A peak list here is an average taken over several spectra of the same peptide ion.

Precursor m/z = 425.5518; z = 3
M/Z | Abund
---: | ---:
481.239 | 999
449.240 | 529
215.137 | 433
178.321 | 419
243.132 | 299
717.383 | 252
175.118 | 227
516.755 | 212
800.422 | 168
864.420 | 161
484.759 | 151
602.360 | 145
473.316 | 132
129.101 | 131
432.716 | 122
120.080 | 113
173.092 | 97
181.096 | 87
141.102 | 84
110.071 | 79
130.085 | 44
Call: IEAPM(ox)DEGLKR (confidence 99%)
Chemical formula: C53H91N15O19S
Monoisotopic mass: 1273.6336 Da
Organism: Escherichia coli
Order not fixed by the main ion series: I1-E2, G8-K10
Assigned peaks:
y8²⁺ 481.239
y8-CH4SO²⁺ 449.240
a2 215.137
b2 243.132
y6 717.383
y1 175.118
y9²⁺ 516.755
y7-CH4SO 800.422
y7 864.420
y9-CH4SO²⁺ 484.759
y5 602.360
y4 473.316
y7²⁺ 432.716

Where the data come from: The sample was prepared from Escherichia coli. The fragments were produced by HCD.